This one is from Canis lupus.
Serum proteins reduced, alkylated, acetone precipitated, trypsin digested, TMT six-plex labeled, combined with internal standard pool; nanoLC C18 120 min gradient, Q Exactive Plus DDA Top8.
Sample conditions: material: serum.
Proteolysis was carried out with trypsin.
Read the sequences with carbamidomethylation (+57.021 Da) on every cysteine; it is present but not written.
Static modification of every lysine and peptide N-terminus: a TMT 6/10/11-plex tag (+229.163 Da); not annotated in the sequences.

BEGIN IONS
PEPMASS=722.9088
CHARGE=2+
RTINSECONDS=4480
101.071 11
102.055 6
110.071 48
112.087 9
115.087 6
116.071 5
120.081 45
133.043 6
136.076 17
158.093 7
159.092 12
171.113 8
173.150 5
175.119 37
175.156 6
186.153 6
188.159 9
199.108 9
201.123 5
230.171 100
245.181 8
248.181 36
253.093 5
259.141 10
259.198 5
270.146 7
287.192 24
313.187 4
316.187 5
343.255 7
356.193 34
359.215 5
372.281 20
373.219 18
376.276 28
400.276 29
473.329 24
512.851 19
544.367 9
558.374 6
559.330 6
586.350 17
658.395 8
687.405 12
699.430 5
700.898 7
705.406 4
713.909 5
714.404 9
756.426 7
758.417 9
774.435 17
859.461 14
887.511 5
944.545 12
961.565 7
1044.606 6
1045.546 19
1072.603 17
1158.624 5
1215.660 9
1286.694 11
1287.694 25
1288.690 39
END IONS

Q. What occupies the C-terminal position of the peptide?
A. Arginine, R.

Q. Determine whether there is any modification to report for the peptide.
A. No, nothing to report.

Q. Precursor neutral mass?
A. First m/z − 1.00728, then × 2: 1443.803 Da.

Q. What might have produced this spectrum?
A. GLWTSLGQPTR (prob. 99%)

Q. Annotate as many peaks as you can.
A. 101.071 is imm. Q, 112.087 is imm. R-NH3, 158.093 is y1-NH3, 159.092 is imm. W, 175.119 is y1, 230.171 is whole tag, 259.141 is y2-NH3, 259.198 is a1, 287.192 is b1, 356.193 is y3-NH3, 372.281 is a2, 373.219 is y3, 400.276 is b2, 586.350 is b3, 687.405 is b4, 713.909 is prec-H2O++, 714.404 is prec-NH3++, 756.426 is b5-H2O, 758.417 is y7, 774.435 is b5, 859.461 is y8, 887.511 is b6, 944.545 is b7, 1044.606 is a8, 1045.546 is y9, 1072.603 is b8, 1158.624 is y10